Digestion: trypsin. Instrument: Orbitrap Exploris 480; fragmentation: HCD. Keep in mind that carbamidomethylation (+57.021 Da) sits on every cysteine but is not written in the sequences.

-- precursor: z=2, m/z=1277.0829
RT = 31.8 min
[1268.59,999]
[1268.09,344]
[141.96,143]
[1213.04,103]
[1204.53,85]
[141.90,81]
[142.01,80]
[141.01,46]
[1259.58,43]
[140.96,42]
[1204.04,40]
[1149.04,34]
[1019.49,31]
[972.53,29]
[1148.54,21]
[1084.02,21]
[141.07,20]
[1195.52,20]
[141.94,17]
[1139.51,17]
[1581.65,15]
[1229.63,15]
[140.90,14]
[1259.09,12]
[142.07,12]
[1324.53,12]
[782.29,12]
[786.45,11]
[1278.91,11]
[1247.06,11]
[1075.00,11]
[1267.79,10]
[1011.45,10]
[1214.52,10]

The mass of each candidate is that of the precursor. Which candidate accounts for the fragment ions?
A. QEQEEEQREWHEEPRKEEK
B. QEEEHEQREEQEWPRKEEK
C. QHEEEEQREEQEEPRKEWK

QEEEHEQREEQEWPRKEEK (B). Looking at matched b and y ions, we get 6 for A, 12 for B and 7 for C.

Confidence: 0.99
Explained peaks:
786.45,y6
972.53,y7
1229.63,y9
1019.49,y15++
1084.02,y16++
1148.54,y17++
782.29,b6
1324.53,b10
1581.65,b12
1075.00,b16++
1139.51,b17++
1204.04,b18++
1204.53,y18-NH3++
1195.52,b18-NH3++
1268.09,precursor-H2O++
1149.04,y17++ isotope
1268.59,precursor-H2O++ isotope